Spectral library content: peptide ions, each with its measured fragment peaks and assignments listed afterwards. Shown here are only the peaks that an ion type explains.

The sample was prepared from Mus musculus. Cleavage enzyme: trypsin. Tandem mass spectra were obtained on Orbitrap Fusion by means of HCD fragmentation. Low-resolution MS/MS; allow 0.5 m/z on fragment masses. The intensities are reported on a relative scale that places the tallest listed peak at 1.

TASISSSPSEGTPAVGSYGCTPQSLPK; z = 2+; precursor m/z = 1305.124
129.17/0.220 [y1-H2O]
147.16/0.184 [y1]
173.15/0.211 [b2]
226.15/0.201 [y2-H2O]
242.14/0.385 [b3-H2O]
244.19/0.815 [y2]
260.05/0.245 [b3]
355.20/0.286 [b4-H2O]
357.17/0.292 [y3]
426.24/0.207 [y4-H2O]
442.23/0.172 [b5-H2O]
444.26/0.295 [y4]
616.31/0.205 [b7-H2O]
669.41/0.574 [y6]
930.52/0.483 [y9]
988.78/0.771 [y20++]
1031.80/1.000 [y21++]
1087.58/0.386 [b12-H2O]
1105.70/0.216 [b12]
1180.66/0.228 [y11]
1237.63/0.704 [y12]
1504.82/0.235 [y15]
Confidence: 99%

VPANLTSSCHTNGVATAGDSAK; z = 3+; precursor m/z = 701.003
129.13/0.374 [y1-H2O]
147.08/0.135 [y1]
169.08/0.194 [a2]
197.11/0.124 [b2]
218.21/0.059 [y2]
305.22/0.076 [y3]
382.22/0.036 [b4]
478.27/0.053 [b5-NH3]
495.37/0.053 [b5]
548.16/0.147 [y6]
668.36/1.000 [y21+++]
695.34/0.384 [prec-H2O+++]
720.37/0.192 [y8]
753.65/0.146 [y16++]
795.09/0.095 [y17-H2O++]
804.05/0.361 [y17++]
855.37/0.279 [b9-H2O]
860.61/0.158 [y18++]
876.45/0.138 [y10]
917.71/0.323 [y19++]
953.16/0.434 [y20++]
990.55/0.138 [y11]
1001.73/0.104 [y21++]
1091.60/0.093 [y12]
Confidence: 99%

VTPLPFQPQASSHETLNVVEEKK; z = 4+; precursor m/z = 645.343
129.13/0.212 [y1-H2O]
173.12/0.294 [a2]
183.12/0.475 [b2-H2O]
201.13/0.289 [b2]
275.18/0.089 [y2]
404.32/0.061 [y3]
411.27/0.080 [b4]
533.38/0.175 [y4]
599.41/0.177 [y16+++]
632.33/0.142 [y5]
723.67/0.895 [y19+++]
761.36/0.159 [y20+++]
845.41/0.092 [y7]
898.74/1.000 [y16++]
962.70/0.118 [y17++]
1036.12/0.114 [y18++]
1059.64/0.056 [y9]
1084.78/0.406 [y19++]
1188.70/0.047 [y10]
Confidence: 99%

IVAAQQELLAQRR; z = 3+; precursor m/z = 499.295
175.15/0.245 [y1]
185.22/0.433 [a2]
213.22/0.160 [b2]
379.04/0.072 [y6++]
442.15/0.144 [y3-NH3]
507.46/0.088 [y8++]
571.50/0.107 [y9++]
607.19/0.432 [y10++]
642.39/1.000 [y11++]
692.20/0.557 [y12++]
868.54/0.033 [y7-NH3]
885.52/0.047 [y7]
996.61/0.030 [y8-NH3]
997.53/0.020 [y8-NH3 M+1]
Confidence: 99%